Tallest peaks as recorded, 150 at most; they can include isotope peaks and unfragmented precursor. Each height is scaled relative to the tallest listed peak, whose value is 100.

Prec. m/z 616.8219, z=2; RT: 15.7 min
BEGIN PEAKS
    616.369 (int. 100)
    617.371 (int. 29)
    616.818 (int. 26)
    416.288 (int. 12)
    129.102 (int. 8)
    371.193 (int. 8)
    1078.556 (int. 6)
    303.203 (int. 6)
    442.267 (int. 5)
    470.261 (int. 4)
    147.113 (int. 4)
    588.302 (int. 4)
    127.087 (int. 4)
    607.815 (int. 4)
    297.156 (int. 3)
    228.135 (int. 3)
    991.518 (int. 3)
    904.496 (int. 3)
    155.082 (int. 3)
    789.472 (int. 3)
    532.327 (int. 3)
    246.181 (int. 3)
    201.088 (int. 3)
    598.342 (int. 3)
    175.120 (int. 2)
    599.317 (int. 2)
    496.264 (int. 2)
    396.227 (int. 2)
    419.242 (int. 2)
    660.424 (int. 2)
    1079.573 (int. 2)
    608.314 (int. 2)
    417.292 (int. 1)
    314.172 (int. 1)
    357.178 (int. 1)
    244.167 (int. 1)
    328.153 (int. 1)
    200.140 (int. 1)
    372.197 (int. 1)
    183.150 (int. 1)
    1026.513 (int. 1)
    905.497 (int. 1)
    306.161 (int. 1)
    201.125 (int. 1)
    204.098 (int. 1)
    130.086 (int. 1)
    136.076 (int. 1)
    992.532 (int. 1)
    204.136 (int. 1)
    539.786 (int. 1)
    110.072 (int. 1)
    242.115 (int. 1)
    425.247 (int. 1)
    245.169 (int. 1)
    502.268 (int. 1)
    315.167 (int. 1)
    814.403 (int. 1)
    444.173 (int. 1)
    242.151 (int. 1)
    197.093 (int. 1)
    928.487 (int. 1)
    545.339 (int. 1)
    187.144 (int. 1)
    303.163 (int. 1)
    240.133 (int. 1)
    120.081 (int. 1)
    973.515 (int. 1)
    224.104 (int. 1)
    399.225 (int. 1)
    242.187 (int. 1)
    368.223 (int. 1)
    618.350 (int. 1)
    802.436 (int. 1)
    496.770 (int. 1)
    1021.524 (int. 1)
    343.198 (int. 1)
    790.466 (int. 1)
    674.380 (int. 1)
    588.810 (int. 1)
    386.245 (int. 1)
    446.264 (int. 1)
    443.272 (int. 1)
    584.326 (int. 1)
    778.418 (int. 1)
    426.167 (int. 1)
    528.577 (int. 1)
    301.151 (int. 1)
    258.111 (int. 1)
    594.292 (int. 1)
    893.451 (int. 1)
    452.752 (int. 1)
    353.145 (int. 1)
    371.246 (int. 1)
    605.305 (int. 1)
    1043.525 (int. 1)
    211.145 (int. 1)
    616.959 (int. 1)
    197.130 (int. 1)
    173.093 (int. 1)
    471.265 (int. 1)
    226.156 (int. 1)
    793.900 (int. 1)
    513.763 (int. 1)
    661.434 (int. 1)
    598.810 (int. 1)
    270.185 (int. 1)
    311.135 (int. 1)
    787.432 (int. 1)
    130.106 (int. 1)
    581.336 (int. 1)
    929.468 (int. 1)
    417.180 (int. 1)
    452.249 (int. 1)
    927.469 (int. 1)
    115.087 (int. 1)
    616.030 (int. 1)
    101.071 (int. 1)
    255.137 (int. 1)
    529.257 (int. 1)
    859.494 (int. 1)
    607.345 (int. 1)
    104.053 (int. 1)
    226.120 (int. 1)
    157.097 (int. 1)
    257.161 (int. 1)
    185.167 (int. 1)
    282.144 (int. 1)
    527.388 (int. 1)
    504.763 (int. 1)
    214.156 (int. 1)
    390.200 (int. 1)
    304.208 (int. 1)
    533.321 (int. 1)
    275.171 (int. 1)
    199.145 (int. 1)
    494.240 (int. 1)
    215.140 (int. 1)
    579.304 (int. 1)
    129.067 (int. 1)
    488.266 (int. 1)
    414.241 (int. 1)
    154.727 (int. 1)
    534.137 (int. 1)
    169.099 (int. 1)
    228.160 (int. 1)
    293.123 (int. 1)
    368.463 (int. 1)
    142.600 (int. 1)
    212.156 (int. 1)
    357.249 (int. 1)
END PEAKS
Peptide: GPSSDEKLIMR, 99%
Chemical formula: C51H89N15O18S
Theoretical neutral mass: 1231.6231 Da
Mass error: +5.0 ppm
Matched intensity: 23%
Bonds covered: 10 of 10
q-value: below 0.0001
From protein: Tungsten containing formylmethanofuran dehydrogenase, subunit G (fwdG, Q6LXV0)
Peak identities: 616.82 = prec^2+, 1078.56 = y9, 588.30 = y10^2+, 127.09 = a2, 607.82 = prec-H2O^2+, 991.52 = y8, 904.50 = y7, 155.08 = b2, 789.47 = y6, 532.33 = y4, 175.12 = y1, 496.26 = y8^2+, 419.24 = y3, 660.42 = y5, 608.31 = prec-H2O^2+ isotope, 905.50 = y7 isotope, 306.16 = y2, 539.79 = y9^2+, 242.12 = b3, 814.40 = b8, 444.17 = b5, 973.52 = y8-H2O, 224.10 = b3-H2O, 496.77 = y8^2+ isotope, 426.17 = b5-H2O, 452.75 = y7^2+, 311.14 = b4-H2O, 927.47 = b9, 104.05 = imm M, 579.30 = y10-H2O^2+

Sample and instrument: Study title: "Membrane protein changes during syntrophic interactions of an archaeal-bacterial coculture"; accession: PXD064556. The study's record names Nitratidesulfovibrio vulgaris str. Hildenborough and Methanococcus maripaludis S2. Sample details: treatment: monoculture; material: whole cells; medium: CCMA medium, anaerobic, 37 °C; time: stationary phase. Cleaved with trypsin. Spectra were acquired by HCD fragmentation; the instrument was Orbitrap Exploris 480.